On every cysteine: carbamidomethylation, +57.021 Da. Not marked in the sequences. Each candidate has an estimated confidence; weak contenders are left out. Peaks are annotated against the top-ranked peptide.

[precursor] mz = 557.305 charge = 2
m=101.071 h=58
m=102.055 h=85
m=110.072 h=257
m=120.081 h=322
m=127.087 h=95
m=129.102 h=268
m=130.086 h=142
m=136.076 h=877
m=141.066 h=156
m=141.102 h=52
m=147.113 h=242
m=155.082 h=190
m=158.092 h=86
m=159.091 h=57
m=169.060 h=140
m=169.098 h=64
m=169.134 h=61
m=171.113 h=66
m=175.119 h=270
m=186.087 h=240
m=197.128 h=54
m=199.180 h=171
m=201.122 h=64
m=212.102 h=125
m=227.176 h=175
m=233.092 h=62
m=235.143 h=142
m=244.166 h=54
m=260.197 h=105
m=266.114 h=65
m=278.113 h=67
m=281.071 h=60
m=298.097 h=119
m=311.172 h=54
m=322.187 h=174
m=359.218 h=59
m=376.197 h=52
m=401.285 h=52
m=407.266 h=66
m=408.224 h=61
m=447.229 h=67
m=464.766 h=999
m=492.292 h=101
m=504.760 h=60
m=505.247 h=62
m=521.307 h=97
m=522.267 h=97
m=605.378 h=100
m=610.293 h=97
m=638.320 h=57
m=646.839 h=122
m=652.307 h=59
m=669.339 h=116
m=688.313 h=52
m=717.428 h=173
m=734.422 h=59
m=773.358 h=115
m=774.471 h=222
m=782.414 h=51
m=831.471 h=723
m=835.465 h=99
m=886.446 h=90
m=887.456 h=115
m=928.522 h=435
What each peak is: 147.113 = y1, 260.197 = y2, 407.266 = y3, 521.307 = y4, 717.428 = y6, 359.218 = y6 2+, 831.471 = y8, 928.522 = y9, 464.766 = y9 2+, 186.087 = b2, 129.102 = y1-H2O, 130.086 = y1-NH3, 169.060 = b2-NH3, 266.114 = b3-NH3, 158.092 = a2, 127.087 = PG-CO internal, 155.082 = PG internal, 169.134 = PV-CO internal, 197.128 = PV internal, 212.102 = NP internal, 311.172 = PVN internal, 408.224 = PGGPV internal, 522.267 = PGGPVN internal, 120.081 = immonium F
Ranking:
  ANPGGPVNFLK, very high
PTMs: none | Formula: C51H80N14O14 | Matched intensity: 51% | Bonds covered: 7 of 10 | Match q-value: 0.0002 | Protein: Toll-like receptor 3 (Tlr3, Q99MB1) | Location: 550-560 | Organism: Mus musculus | Measured neutral mass: 1112.595 Da | Order not shown by the fragments: A1-N2, P6-V7

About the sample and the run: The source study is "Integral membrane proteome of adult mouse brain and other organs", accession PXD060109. The sample material stems from Mus musculus. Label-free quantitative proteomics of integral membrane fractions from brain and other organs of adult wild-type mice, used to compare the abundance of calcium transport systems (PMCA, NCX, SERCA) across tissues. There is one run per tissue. Experimental condition: genotype: wild type; material: intestine; extract: integral membrane fraction (carbonate-extracted); time: adult. Proteins were digested with trypsin.